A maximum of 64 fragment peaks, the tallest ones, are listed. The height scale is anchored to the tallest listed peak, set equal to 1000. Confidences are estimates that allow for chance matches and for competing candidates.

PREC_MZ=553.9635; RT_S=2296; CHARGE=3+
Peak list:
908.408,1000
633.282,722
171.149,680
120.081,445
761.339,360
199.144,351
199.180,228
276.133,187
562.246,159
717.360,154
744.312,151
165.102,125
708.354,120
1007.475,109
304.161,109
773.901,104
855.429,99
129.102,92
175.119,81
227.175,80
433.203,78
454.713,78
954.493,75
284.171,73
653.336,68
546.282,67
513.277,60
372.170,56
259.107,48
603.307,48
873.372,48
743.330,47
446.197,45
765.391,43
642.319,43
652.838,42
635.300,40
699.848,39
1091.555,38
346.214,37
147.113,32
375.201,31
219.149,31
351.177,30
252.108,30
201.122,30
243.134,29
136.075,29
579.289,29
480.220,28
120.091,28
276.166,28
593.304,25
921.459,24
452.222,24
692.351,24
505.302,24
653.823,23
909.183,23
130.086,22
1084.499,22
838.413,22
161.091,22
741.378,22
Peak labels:
147.113 → y1
284.171 → y2
513.277 → y5
642.319 → y6
855.429 → y8
954.493 → y9
1091.555 → y10
546.282 → y10^2+
603.307 → y11^2+
652.838 → y12^2+
717.360 → y13^2+
773.901 → y14^2+
227.175 → b2
129.102 → y1-H2O
130.086 → y1-NH3
708.354 → y13-H2O^2+
765.391 → y14-NH3^2+
199.180 → a2
Candidate peptides:
1. ILEVNHVNVEGATHK [high, 99%]
Modifications: none | Molecular formula: C72H118N22O23 | Error: -3.2 ppm | Explained intensity: 20% | Protein: Sorting nexin-27 (SNX27, Q96L92) | Position in protein: 101-115 | Observed mass: 1658.869 Da
Likely interfering peptide: VVFQAEEER (2+), giving y1 175.119, b2 199.144, y2 304.161, b3 346.214, y3 433.203, y4 562.246, y5 633.282, y6 761.339, y7 908.408, y8 1007.475

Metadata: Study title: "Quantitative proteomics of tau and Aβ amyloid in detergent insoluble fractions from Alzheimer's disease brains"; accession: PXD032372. organism=Homo sapiens. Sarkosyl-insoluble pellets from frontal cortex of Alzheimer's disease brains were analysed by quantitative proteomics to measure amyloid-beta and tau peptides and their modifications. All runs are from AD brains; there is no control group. Recorded for this sample: material: frontal cortex; clinical group: Alzheimer's disease. Digest: trypsin. Peptides were fragmented with HCD and the spectra were recorded on Orbitrap Eclipse.